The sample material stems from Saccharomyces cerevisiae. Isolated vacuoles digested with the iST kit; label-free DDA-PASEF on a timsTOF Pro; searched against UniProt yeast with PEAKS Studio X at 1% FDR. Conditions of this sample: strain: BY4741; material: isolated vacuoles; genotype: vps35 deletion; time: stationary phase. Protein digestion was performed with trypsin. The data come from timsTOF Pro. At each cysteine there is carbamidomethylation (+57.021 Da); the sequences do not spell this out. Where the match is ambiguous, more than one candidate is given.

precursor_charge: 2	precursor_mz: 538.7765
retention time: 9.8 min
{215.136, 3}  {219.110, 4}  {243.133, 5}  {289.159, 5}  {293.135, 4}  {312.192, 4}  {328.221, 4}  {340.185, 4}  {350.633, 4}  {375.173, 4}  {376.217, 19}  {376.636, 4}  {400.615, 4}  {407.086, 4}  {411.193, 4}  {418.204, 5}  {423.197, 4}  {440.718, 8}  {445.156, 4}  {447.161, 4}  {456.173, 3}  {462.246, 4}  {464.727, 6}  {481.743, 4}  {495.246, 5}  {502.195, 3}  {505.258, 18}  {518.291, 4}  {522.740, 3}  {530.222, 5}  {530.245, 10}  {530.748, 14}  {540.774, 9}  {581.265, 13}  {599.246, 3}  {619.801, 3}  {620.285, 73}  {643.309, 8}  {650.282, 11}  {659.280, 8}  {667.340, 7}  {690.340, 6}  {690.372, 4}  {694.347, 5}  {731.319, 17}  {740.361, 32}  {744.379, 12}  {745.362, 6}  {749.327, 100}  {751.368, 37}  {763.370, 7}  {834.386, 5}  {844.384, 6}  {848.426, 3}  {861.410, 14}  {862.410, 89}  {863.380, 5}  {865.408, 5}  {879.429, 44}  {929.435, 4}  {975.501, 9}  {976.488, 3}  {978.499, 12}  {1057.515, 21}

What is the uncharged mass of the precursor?
Multiplying (m/z − 1.00728) by 2 gives a neutral mass of 1075.538 Da.

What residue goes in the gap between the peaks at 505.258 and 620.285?
For a gap of 115.027, the match is aspartate (D), with residue mass 115.027.

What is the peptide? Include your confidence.
TLIEDEATGK, 99%

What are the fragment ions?
m/z 749.327: y7
m/z 862.410: y8
m/z 620.285: y6
m/z 376.217: y4
m/z 505.258: y5
m/z 731.319: y7-H2O
m/z 975.501: y9
m/z 243.133: int. IE
m/z 328.221: b3
m/z 423.197: y8-NH3++
m/z 445.156: int. EDEA
m/z 215.136: b2

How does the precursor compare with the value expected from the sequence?
Expected m/z 538.7771; deviation -1.2 ppm.

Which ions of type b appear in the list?
b2 and b3.

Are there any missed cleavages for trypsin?
Missed sites: 0.